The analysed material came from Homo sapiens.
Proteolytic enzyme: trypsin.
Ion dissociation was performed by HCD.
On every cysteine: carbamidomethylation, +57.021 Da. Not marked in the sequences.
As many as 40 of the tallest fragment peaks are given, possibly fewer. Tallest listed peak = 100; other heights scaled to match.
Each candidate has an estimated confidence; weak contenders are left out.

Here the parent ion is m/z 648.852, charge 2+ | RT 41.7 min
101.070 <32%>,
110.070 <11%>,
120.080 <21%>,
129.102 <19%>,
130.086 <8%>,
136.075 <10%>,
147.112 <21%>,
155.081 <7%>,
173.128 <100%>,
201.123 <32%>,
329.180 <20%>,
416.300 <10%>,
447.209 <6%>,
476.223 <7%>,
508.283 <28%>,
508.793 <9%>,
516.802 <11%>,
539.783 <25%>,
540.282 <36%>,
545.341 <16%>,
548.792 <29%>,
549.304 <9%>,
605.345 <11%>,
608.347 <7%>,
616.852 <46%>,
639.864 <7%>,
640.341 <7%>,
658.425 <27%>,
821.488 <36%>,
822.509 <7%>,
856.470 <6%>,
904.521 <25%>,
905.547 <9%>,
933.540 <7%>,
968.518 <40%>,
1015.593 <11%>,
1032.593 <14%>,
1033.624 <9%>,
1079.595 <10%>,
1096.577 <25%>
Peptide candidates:
1. SLQM[Oxidation]YLERLK | very strong, 99%
PTMs: oxidation on M4
Theoretical neutral mass: 1295.6908 Da
Bonds covered: 8 of 9
Annotation: 101.070 imm Q, 129.102 y1-H2O, 130.086 y1-NH3, 136.075 imm Y, 147.112 y1, 173.128 a2, 201.123 b2, 329.180 b3, 416.300 y3, 476.223 b4, 539.783 y8-H2O²⁺, 540.282 y8-NH3²⁺, 545.341 y4, 548.792 y8²⁺, 605.345 y9²⁺, 616.852 p-CH4SO²⁺, 640.341 p-NH3²⁺, 658.425 y5, 821.488 y6, 904.521 y7-CH4SO, 968.518 y7, 1096.577 y8